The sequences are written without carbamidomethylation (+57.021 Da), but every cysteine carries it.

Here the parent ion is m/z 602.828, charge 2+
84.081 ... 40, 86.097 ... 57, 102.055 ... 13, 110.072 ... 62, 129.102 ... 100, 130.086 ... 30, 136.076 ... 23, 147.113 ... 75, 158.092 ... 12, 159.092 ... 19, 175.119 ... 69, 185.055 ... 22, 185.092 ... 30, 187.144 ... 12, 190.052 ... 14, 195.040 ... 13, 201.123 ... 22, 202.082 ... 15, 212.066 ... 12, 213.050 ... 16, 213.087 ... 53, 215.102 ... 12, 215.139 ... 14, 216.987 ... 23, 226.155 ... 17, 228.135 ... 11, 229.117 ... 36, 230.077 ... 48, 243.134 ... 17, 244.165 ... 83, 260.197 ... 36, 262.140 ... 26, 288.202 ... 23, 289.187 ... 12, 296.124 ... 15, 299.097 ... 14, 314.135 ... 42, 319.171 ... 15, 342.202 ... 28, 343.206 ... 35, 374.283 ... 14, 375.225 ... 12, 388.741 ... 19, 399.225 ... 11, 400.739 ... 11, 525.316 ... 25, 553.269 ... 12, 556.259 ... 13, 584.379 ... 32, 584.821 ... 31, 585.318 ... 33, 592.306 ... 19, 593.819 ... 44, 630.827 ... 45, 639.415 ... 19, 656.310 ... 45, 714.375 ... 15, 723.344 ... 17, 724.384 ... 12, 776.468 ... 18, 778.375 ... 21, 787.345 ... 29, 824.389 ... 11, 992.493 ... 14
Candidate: no reliable match

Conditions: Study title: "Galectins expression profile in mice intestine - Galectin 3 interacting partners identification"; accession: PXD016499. Organism(s): Mus musculus. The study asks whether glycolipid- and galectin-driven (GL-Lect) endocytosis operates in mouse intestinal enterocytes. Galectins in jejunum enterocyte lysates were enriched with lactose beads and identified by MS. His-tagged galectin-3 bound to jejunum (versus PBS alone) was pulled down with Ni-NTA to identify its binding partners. Experimental condition: strain: C57BL/6; material: jejunum enterocytes. Proteins were cut into peptides with trypsin. The data were collected using HCD fragmentation.